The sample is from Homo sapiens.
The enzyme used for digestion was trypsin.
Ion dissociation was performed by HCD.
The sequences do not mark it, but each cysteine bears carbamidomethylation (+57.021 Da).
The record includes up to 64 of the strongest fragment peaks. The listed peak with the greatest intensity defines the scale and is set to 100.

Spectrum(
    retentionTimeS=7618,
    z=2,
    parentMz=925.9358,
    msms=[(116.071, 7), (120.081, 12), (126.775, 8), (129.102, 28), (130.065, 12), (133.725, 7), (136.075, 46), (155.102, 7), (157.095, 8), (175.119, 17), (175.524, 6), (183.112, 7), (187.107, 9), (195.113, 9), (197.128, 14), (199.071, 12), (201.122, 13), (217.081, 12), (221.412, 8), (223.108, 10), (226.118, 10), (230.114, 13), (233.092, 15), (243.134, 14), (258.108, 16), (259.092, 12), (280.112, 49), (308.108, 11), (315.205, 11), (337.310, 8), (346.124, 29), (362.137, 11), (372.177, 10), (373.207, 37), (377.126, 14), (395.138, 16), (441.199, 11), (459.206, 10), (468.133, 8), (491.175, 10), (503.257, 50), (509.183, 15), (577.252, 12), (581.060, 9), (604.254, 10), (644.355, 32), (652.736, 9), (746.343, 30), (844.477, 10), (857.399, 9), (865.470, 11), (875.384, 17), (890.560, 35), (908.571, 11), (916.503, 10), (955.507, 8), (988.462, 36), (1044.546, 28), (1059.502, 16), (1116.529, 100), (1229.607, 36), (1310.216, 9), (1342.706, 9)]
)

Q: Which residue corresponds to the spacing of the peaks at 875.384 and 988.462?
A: That is a gap of 113.078, so it matches leucine or isoleucine (L/I) (residue mass 113.084).

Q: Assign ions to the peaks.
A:
175.119 y1
503.257 y4
746.343 y6
875.384 y7
988.462 y8
1059.502 y9
1116.529 y10
1229.607 y11
1342.706 y12
509.183 b4
233.092 b2-H2O
362.137 b3-H2O
491.175 b4-H2O
604.254 b5-H2O
223.108 a2
346.124 internal-SEE
372.177 internal-EEL
459.206 internal-SEEL
136.075 imm Y

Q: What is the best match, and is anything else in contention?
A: YSEELIGALEQDEQAR
Certainty: 0.90

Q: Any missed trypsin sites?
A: Count: 0.

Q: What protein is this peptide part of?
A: Plexin-A2 (PLXNA2, O75051), residues 1860 to 1875.

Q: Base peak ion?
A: Ion: y10. m/z: 1116.529. Corresponds to the last 10 residues (GALEQDEQAR), charge 1+.

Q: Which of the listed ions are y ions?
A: y1, y4, y6, y7, y8, y9, y10, y11 and y12.